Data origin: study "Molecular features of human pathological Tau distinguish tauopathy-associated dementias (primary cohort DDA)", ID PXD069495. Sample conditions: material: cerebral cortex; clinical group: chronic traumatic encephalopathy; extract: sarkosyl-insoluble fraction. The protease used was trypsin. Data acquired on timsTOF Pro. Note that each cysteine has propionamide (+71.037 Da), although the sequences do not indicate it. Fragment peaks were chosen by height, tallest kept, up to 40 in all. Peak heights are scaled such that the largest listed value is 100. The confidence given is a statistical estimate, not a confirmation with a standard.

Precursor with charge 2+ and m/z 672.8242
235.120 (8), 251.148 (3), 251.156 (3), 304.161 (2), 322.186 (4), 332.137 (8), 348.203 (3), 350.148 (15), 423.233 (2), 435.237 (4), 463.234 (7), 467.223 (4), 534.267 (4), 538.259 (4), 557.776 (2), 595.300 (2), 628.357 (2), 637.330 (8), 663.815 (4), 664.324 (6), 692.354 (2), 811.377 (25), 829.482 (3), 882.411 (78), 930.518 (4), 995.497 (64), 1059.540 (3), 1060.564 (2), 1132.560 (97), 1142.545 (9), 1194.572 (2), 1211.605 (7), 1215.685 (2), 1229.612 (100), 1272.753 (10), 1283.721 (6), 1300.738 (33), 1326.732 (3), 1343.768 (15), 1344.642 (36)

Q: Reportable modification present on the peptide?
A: No reportable modification.

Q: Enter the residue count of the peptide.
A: 11 amino acid residues.

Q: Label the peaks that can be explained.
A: 235.12 internal PH; 251.15 internal HL; 304.16 y2; 322.19 internal HLA; 332.14 b3-H2O; 348.20 internal PHL; 350.15 b3; 435.24 a4; 463.23 b4; 467.22 y3; 534.27 b5; 538.26 y4; 557.78 y9-H2O²⁺; 637.33 y5; 663.82 precursor-H2O²⁺; 692.35 internal PHLACV; 811.38 y6; 882.41 y7; 995.50 y8; 1132.56 y9; 1211.61 y10-H2O; 1229.61 y10; 1344.64 precursor

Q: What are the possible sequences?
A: DPHLACVAYER
Estimated confidence: near certain

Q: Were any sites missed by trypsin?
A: Missed sites: 0.

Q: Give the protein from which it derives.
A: Clathrin heavy chain 2 (CLTCL1, P53675), residues 913 to 923; the same sequence is also encoded elsewhere (other genes: 1).